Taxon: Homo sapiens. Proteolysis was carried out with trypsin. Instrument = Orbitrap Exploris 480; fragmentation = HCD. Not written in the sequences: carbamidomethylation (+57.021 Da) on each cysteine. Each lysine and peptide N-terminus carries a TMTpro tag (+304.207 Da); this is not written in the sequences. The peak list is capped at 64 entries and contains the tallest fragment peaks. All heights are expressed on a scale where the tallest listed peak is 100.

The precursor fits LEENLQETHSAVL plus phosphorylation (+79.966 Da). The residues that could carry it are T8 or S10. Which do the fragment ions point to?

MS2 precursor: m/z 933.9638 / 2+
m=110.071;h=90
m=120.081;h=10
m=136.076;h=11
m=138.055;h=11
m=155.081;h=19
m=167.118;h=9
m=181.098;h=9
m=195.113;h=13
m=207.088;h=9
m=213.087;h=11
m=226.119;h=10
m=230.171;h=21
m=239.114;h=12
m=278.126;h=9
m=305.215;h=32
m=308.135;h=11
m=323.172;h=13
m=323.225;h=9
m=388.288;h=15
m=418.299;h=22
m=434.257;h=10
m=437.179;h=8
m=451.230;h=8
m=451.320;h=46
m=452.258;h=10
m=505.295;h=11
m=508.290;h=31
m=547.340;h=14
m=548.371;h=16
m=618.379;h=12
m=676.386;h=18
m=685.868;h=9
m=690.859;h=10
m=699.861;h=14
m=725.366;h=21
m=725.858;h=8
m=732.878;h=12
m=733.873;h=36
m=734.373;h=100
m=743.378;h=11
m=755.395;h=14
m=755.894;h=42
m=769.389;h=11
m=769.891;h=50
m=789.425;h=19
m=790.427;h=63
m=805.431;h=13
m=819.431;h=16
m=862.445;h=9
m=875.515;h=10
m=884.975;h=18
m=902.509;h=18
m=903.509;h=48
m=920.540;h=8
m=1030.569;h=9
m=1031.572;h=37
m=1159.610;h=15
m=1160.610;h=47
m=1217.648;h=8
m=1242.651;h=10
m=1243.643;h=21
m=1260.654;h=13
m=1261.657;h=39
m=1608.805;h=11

LEENLQETHS[Phospho]AVL, with S10 as the site. The ion evidence from b9 2+ at 699.861 and b8 at 1261.657 matches a modified S10 and not a modification on T8.

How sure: very high
Peak labels:
110.071,imm H
239.114,int(TH)
305.215,intact tag
418.299,b1
508.290,y5-H3PO4
547.340,b2
676.386,b3
690.859,b9-H2O 2+
699.861,b9 2+
734.373,b10-H3PO4 2+
769.891,b11-H3PO4 2+
790.427,b4
819.431,b12-H3PO4 2+
875.515,a5
884.975,precursor-H3PO4 2+
903.509,b5
1031.572,b6
1160.610,b7
1243.643,b8-H2O
1261.657,b8